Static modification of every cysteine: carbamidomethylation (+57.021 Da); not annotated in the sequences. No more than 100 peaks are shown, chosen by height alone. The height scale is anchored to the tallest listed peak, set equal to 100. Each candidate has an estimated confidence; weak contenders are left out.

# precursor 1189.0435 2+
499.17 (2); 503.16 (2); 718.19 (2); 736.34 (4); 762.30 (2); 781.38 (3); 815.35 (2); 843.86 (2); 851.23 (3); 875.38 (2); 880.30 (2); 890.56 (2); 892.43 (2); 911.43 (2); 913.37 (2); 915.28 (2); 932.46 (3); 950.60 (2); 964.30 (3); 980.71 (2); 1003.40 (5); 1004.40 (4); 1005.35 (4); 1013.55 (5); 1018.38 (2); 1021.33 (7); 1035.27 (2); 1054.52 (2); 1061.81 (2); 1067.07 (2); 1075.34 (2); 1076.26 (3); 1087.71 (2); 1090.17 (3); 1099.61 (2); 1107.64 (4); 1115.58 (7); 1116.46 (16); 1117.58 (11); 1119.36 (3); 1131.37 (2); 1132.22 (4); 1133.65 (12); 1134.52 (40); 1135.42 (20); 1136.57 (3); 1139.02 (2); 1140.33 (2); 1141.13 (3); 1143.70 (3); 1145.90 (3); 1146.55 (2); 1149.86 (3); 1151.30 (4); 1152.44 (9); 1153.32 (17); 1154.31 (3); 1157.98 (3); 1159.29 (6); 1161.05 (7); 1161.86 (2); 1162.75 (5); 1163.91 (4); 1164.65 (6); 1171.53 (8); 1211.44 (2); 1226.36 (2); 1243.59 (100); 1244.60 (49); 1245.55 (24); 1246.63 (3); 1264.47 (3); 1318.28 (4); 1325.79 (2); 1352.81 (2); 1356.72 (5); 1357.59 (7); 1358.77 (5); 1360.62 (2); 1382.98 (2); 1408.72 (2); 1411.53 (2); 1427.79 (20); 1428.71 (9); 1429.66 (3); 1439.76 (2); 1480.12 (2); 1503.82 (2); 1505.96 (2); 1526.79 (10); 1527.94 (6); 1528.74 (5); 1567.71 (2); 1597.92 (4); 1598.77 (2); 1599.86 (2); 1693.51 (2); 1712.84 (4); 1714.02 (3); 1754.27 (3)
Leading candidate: GGSQGYDN(deam)AVAIPAGGAGDEEELAK (strong, 85%); GGSQ(deam)GYDNAVAIPAGGAGDEEELAK (very weak, 10%)
Same sequence; the site is what is uncertain.
PTMs: deamidation on N8; Elemental formula: C99H153N27O41; Mass error: +0.3 ppm; Explained intensity: 52%; Backbone bonds with an ion: 8 of 24; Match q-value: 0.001; From protein: 33 kDa subunit of oxygen evolving system of photosystem II (KP509_13G017600, A0A8T2TH01); Position in protein: 246-270; Species: Ceratopteris richardii; Order not fixed by the main ion series: G1-D7, A14-G15, G16-K25
Fragment assignments under the best match: 1243.59 y13 | 1244.60 y13 iso1 | 1134.52 b12 | 1135.42 b12 iso1 | 1427.79 y15 | 1116.46 b12-H2O | 1117.58 b12-H2O iso1 | 1526.79 y16 | 1428.71 y15 iso1 | 1527.94 y16 iso1 | 1356.72 y14 | 1003.40 b11-H2O | 1712.84 y18 | 1597.92 y17 | 1714.02 y18 iso1 | 932.46 b10-H2O | 1598.77 y17 iso1 | 815.35 y7-H2O | 1146.55 y12 | 1018.38 y10 | 762.30 b8-H2O

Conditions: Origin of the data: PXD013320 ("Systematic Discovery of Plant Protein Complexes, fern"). The biological material was derived from Ceratopteris richardii. Conditions of this sample: run type: fraction series; material: frond extract; extract: native extract, size exclusion chromatography. Cleaved with trypsin. The instrument in this experiment was Orbitrap Fusion. Fragment tolerance: 0.5 m/z.